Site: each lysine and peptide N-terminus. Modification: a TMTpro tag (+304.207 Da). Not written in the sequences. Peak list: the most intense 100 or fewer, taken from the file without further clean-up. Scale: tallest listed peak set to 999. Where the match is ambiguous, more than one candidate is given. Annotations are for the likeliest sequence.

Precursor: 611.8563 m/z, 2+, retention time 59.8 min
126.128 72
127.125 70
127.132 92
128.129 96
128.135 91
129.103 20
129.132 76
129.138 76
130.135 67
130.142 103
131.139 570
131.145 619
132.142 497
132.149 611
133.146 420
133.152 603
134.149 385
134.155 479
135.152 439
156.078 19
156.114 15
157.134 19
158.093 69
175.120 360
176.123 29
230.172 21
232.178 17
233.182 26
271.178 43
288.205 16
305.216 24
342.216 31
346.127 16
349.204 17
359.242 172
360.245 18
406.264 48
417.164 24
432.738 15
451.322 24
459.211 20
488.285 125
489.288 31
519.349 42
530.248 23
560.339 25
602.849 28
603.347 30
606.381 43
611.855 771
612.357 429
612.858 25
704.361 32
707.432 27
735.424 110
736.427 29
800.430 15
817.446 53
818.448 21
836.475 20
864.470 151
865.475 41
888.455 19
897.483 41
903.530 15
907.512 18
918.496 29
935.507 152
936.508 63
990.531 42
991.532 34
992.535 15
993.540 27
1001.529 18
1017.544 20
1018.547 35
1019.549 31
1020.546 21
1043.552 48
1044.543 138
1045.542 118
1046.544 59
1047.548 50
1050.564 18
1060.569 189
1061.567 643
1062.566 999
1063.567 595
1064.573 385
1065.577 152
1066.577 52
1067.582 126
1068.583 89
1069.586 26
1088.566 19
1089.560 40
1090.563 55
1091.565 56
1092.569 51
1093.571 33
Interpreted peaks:
| m/z | ion |
|---|---|
| 175.12 | y(1) +R |
| 288.21 | y(2) +I |
| 359.24 | y(3) +A |
| 488.29 | y(4) +E |
| 704.36 | y(6) +SE |
| 817.45 | y(7) +L |
| 406.26 | b(1) +T |
| 519.35 | b(2) +L |
| 606.38 | b(3) +S |
| 735.42 | b(4) +E |
| 864.47 | b(5) +E |
| 935.51 | b(6) +A |
| 158.09 | y(1)-NH3 |
| 271.18 | y(2)-NH3 |
| 342.22 | y(3)-NH3 |
| 707.43 | a(4) |
| 836.48 | a(5) |
| 907.51 | a(6) |
| 602.85 | precursor-H2O²⁺ |
| 603.35 | precursor-NH3²⁺ |
| 611.86 | precursor²⁺ |
| 346.13 | internal SEE |
| 417.16 | internal SEEA |
| 459.21 | internal LSEE |
| 305.22 | intact tag |
| 126.13 | tag reporter |
| 127.13 | tag reporter |
| 127.13 | tag reporter |
| 128.13 | tag reporter |
| 128.14 | tag reporter |
| 129.13 | tag reporter |
| 129.14 | tag reporter |
| 130.14 | tag reporter |
| 130.14 | tag reporter |
| 131.14 | tag reporter |
| 131.15 | tag reporter |
| 132.14 | tag reporter |
| 132.15 | tag reporter |
| 133.15 | tag reporter |
| 133.15 | tag reporter |
| 134.15 | tag reporter |
| 134.16 | tag reporter |
| 135.15 | tag reporter |
| 176.12 | y(1) M+1 |
| 360.25 | y(3) M+1 |
| 489.29 | y(4) M+1 |
| 612.36 | precursor²⁺ M+1 |
| 612.86 | precursor²⁺ M+2 |
| 736.43 | b(4) M+1 |
| 818.45 | y(7) M+1 |
| 865.48 | b(5) M+1 |
| 936.51 | b(6) M+1 |
Candidate: TLSEEAIR - 99%
Molecular formula: C46[13C]7H92N12[15N]2O18
Error: +7.4 ppm
Share of listed intensity explained: 65%
Organism: Mus musculus
Neutral mass: 1221.698 Da

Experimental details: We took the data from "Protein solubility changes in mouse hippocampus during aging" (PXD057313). Source species: Mus musculus. Conditions of this sample: run type: fraction series; material: hippocampus; fraction: 27. enzyme=trypsin. Acquisition: HCD on Orbitrap Exploris 480.